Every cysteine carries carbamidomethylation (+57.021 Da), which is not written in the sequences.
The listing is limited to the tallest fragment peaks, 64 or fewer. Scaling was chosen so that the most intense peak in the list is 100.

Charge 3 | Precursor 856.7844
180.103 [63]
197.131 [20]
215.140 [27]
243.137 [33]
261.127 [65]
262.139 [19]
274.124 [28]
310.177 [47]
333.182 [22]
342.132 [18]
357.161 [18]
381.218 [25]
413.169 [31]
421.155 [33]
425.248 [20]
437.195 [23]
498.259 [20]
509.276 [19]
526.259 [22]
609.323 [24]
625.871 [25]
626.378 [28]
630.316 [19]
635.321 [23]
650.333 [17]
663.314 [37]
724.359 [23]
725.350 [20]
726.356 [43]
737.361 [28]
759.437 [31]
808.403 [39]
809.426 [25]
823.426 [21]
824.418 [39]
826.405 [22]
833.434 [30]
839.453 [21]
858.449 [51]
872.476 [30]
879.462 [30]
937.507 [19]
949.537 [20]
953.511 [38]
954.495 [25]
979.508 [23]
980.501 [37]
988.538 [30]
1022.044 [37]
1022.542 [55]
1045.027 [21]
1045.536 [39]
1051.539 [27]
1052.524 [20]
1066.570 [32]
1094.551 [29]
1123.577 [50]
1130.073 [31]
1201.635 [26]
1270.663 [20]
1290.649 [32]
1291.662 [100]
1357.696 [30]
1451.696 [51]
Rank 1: APDELHYTYLDTFGRPVIVAYK
Probability correct: 0.90
PTMs: none
Theoretical neutral mass: 2567.3060 Da
Precursor mass error: +9.9 ppm
Backbone bonds with an ion: 7 of 21
Peak labels: y2 at 310.177, y3 at 381.218, b4 at 413.169, a5 at 498.259, b5 at 526.259, y11 2+ at 625.871, y11 2+ 13C at 626.378, a6 at 635.321, b6 at 663.314, y16 2+ at 953.511, y17 2+ at 1022.044, y17 2+ 13C at 1022.542, b18 2+ at 1045.027, b18 2+ 13C at 1045.536, b19 2+ at 1094.551, b20 2+ at 1130.073

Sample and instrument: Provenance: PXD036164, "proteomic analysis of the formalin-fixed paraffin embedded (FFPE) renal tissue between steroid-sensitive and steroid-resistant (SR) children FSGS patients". The biological material was derived from Homo sapiens. Experimental condition: material: kidney biopsy, formalin-fixed paraffin-embedded; clinical group: focal segmental glomerulosclerosis (children). The enzyme used for digestion was trypsin. The measurements used Q Exactive HF as the mass spectrometer and HCD for fragmentation.